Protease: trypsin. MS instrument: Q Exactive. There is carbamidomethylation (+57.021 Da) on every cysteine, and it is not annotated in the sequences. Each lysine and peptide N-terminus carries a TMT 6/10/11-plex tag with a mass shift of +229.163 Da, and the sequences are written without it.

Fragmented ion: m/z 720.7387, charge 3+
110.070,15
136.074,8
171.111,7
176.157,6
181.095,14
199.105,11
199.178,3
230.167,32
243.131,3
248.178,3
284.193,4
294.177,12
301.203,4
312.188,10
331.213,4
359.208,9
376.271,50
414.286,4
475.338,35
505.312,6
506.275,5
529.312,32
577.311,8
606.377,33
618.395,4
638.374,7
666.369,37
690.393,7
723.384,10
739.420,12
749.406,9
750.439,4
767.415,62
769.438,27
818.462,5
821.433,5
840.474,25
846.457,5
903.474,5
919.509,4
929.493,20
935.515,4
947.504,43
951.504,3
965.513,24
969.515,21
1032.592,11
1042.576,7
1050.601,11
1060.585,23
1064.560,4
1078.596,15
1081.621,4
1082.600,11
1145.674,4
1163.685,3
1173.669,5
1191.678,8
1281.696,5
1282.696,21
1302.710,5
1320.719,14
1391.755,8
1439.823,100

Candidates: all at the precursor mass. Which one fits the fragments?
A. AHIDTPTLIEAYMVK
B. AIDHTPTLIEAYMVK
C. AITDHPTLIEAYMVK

Pick B, AIDHTPTLIEAYMVK. For the b and y ions, the match counts are 15 for A, 17 for B and 15 for C.

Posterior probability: 99%
Peak labels:
767.415 → b5
376.271 → y1
947.504 → b7-H2O
666.369 → b4
475.338 → y2
606.377 → y3
529.312 → b3
230.167 → tag ion
769.438 → y4
840.474 → y5
965.513 → b7
1060.585 → b8-H2O
969.515 → y6
1078.596 → b8
110.070 → immonium H
1320.719 → b10
181.095 → TP-H2O internal
294.177 → PTL-H2O internal
739.420 → a5
199.105 → TP internal
1082.600 → y7
1050.601 → a8
312.188 → PTL internal
749.406 → b5-H2O
1391.755 → b11
136.074 → immonium Y
1191.678 → b9
171.111 → TP-CO internal
638.374 → a4
1302.710 → b10-H2O
846.457 → b6-H2O
1173.669 → b9-H2O
301.203 → b1
414.286 → b2
1163.685 → a9
951.504 → y6-H2O
243.131 → IE internal